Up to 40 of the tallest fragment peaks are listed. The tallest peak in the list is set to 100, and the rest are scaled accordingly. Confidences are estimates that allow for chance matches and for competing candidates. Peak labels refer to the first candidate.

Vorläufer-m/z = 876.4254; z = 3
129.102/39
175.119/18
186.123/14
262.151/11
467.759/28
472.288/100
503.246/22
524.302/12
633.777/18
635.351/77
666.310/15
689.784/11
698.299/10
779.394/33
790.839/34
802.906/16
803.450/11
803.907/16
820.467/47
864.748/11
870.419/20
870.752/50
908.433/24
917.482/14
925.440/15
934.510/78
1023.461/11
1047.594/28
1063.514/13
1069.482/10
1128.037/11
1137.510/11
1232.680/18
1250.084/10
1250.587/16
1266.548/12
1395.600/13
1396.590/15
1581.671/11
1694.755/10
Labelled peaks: y1 at 175.119, b2 at 186.123, y2 at 262.151, y8 2+ at 467.759, y4 at 472.288, b5 at 503.246, y9 2+ at 524.302, b11 2+ at 633.777, y5 at 635.351, b6 at 666.310, b12-NH3 2+ at 689.784, b12 2+ at 698.299, b7 at 779.394, b14 2+ at 790.839, y14 2+ at 802.906, y7 at 820.467, precursor-H2O 3+ at 870.419, precursor-NH3 3+ at 870.752, b8 at 908.433, y8-NH3 at 917.482, y8 at 934.510, b9 at 1023.461, y9 at 1047.594, b19-H2O 2+ at 1069.482, b10 at 1137.510, y11 at 1232.680, y22 2+ at 1250.084, y22 2+ isotope at 1250.587, b11 at 1266.548, b12 at 1395.600
Plausible peptides:
1. KGSTEYIEDNEENALNGKYPLSR | very high, 99%
Theoretical neutral mass: 2626.2511 Da
Explained intensity: 84%
Bonds covered: 17 of 22
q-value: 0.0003
Precursor neutral mass: 2626.254 Da
Order not shown by the fragments: S3-E5, N13-A14, G17-K18, P20-L21

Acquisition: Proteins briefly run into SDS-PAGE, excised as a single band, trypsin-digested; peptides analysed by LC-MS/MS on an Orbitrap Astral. Sample details: material: biological traces on historical clothing; extract: SDS-PAGE single band, trypsin digest. The digesting enzyme was trypsin. MS used: Orbitrap Astral.